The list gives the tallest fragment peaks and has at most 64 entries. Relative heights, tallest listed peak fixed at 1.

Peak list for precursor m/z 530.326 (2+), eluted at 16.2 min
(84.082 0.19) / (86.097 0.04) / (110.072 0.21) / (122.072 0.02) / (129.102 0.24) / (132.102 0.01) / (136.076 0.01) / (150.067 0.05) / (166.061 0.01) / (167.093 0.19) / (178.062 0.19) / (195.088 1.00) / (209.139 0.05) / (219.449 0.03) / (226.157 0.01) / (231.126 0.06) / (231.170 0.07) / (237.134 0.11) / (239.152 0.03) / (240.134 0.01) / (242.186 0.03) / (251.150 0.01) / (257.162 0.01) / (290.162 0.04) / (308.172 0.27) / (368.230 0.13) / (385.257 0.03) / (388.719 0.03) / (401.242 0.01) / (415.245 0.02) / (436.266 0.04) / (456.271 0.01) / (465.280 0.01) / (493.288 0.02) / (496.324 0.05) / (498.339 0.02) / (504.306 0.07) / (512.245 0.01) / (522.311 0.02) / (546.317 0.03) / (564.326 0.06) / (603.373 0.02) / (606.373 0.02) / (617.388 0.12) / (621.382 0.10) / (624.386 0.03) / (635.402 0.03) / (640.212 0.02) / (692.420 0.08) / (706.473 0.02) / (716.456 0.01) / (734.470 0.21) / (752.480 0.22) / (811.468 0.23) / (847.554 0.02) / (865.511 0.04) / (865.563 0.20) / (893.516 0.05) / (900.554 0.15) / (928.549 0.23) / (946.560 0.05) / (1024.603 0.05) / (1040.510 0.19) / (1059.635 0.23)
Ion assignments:
- y1, 132.10
- y2, 231.17
- y3, 368.23
- y4, 496.32
- y5, 624.39
- y6, 752.48
- y7, 865.56
- b2, 195.09
- b3, 308.17
- b4, 436.27
- b5, 564.33
- b6, 692.42
- b7²⁺, 415.25
- b8, 928.55
- b3-H2O, 290.16
- b5-H2O, 546.32
- b7-H2O, 811.47
- a2, 167.09
- a8, 900.55
- int. HV-CO, 209.14
- int. HV, 237.13
- int. LK, 242.19
- int. HL, 251.15
- int. KQ, 257.16
- int. KQK, 385.26
- int. QKHV, 493.29
- int. LKQK, 498.34
- int. KQKH, 522.31
- Imm-K-NH3, 84.08
- Imm-L/I, 86.10
- Imm-H, 110.07
Proposed sequence: GHLKQKHVL
ID confidence: almost certain, 99%
Runners-up: none close
Mods: none
Monoisotopic mass: 1058.6349 Da
Share of listed intensity explained: 65%
Cleavages seen: 7 of 8
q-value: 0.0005
Source protein: Large ribosomal subunit protein bL32m (MRPL32, Q9BYC8)
Position in protein: 114-122
Organism: Homo sapiens
Order not fixed by the main ion series: G1-H2

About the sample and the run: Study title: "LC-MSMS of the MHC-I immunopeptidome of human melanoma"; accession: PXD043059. The material is from Homo sapiens. The sample: extract: MHC class I immunoprecipitated peptides. Digestion protocol: none (no protease). Instrument of acquisition: orbitrap.